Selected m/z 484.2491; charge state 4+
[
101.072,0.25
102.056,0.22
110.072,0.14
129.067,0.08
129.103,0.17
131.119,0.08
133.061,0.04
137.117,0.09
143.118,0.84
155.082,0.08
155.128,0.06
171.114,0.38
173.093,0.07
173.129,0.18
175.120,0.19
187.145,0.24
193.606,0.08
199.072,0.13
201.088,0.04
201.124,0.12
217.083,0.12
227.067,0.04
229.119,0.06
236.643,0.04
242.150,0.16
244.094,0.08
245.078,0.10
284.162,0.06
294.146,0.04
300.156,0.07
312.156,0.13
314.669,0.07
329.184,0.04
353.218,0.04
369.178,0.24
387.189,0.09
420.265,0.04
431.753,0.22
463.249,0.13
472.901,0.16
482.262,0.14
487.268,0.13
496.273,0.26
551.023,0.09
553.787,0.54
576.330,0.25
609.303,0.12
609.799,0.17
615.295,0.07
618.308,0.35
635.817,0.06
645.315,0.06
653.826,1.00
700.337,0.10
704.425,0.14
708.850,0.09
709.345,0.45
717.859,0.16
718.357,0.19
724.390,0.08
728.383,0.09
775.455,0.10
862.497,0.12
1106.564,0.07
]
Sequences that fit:
1) AVESIQAEDESAKLC(cam)KR (99%)
Mods: carbamidomethylation on C15
Molecular formula: C79H136N24O30S
Precursor error: +5.1 ppm
Intensity explained: 77%
Protein's organism: Homo sapiens
Neutral mass: 1932.967 Da
Fragment ions:
[
101.072,0.25 (Imm-Q)
102.056,0.22 (Imm-E)
110.072,0.14 (?)
129.067,0.08 (?)
129.103,0.17 (?)
131.119,0.08 (?)
133.061,0.04 (?)
137.117,0.09 (?)
143.118,0.84 (a_2+)
155.082,0.08 (?)
155.128,0.06 (?)
171.114,0.38 (b_2+)
173.093,0.07 (int(AE-CO))
173.129,0.18 (int(SI-CO))
175.120,0.19 (y_1+)
187.145,0.24 (?)
193.606,0.08 (?)
199.072,0.13 (int(ES-H2O))
201.088,0.04 (int(AE))
201.124,0.12 (int(SI))
217.083,0.12 (int(ES))
227.067,0.04 (int(ED-H2O))
229.119,0.06 (int(VE))
236.643,0.04 (?)
242.150,0.16 (int(IQ))
244.094,0.08 (?)
245.078,0.10 (int(ED))
284.162,0.06 (?)
294.146,0.04 (?)
300.156,0.07 (b_3+)
312.156,0.13 (?)
314.669,0.07 (?)
329.184,0.04 (int(SIQ))
353.218,0.04 (?)
369.178,0.24 (b_4-H2O+)
387.189,0.09 (b_4+)
420.265,0.04 (?)
431.753,0.22 (y_7++)
463.249,0.13 (y_3+)
472.901,0.16 (?)
482.262,0.14 (b_5-H2O+)
487.268,0.13 (y_8-H2O++)
496.273,0.26 (y_8++)
551.023,0.09 (?)
553.787,0.54 (y_9++)
576.330,0.25 (y_4+)
609.303,0.12 (y_10-H2O++)
609.799,0.17 (y_10-NH3++)
615.295,0.07 (?)
618.308,0.35 (y_10++)
635.817,0.06 (?)
645.315,0.06 (y_11-NH3++)
653.826,1.00 (y_11++)
700.337,0.10 (?)
704.425,0.14 (y_5+)
708.850,0.09 (y_12-H2O++)
709.345,0.45 (y_12-NH3++)
717.859,0.16 (y_12++)
718.357,0.19 (y_12++ isotope)
724.390,0.08 (?)
728.383,0.09 (?)
775.455,0.10 (?)
862.497,0.12 (y_7+)
1106.564,0.07 (y_9+)
]

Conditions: Organism of origin: Homo sapiens. Proteins were digested with trypsin. Note that fragmentation was by HCD.